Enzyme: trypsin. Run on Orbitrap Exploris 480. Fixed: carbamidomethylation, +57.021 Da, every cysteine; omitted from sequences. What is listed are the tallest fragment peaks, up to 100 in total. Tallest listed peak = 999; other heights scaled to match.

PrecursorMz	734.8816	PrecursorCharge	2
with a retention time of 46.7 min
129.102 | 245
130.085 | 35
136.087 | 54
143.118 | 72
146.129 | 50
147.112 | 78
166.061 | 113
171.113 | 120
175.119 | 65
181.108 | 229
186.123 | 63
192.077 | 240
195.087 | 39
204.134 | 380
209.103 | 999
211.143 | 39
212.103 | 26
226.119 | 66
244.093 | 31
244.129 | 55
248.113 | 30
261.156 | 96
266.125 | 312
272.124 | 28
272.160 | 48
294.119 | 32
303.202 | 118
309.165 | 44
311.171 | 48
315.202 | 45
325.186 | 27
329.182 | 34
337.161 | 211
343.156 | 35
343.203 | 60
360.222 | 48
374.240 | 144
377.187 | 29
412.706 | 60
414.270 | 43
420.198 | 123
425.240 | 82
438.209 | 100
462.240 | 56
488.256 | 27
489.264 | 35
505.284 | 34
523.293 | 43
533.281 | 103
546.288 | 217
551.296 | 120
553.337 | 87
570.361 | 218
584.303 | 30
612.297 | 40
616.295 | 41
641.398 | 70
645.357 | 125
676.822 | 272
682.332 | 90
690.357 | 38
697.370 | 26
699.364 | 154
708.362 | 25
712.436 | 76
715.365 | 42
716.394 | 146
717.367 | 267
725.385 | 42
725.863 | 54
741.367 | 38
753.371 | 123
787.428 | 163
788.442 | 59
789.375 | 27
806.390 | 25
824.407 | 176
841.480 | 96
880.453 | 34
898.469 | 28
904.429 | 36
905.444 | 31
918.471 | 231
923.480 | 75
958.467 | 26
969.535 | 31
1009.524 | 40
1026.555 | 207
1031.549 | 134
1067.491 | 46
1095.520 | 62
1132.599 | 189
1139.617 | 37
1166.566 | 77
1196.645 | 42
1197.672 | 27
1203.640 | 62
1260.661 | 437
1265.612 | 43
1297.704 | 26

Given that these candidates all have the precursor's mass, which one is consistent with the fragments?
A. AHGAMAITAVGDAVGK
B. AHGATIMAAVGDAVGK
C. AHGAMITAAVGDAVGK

Answer: B, AHGATIMAAVGDAVGK.

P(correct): 99%
Assigned peaks: 129.10 y(1)-H2O, 130.09 y(1)-NH3, 143.12 int AV-CO, 147.11 y(1), 171.11 int AV, 181.11 a(2), 186.12 y(2)-H2O, 195.09 int HG, 204.13 y(2), 209.10 b(2), 244.09 int GDA, 248.11 b(3)-H2O, 266.13 b(3), 272.12 int VGD, 303.20 y(3), 309.17 a(4), 337.16 b(4), 374.24 y(4), 377.19 b(8)²⁺, 412.71 b(9)²⁺, 420.20 b(5)-H2O, 438.21 b(5), 462.24 b(10)²⁺, 489.26 y(5), 533.28 b(6)-H2O, 546.29 y(6), 551.30 b(6), 645.36 y(7), 682.33 b(7), 690.36 y(15)-H2O²⁺, 699.36 y(15)²⁺, 716.39 y(8), 753.37 b(8), 787.43 y(9), 806.39 b(9)-H2O, 824.41 b(9), 918.47 y(10), 923.48 b(10), 1031.55 y(11), 1095.52 b(12), 1132.60 y(12), 1166.57 b(13), 1203.64 y(13), 1260.66 y(14)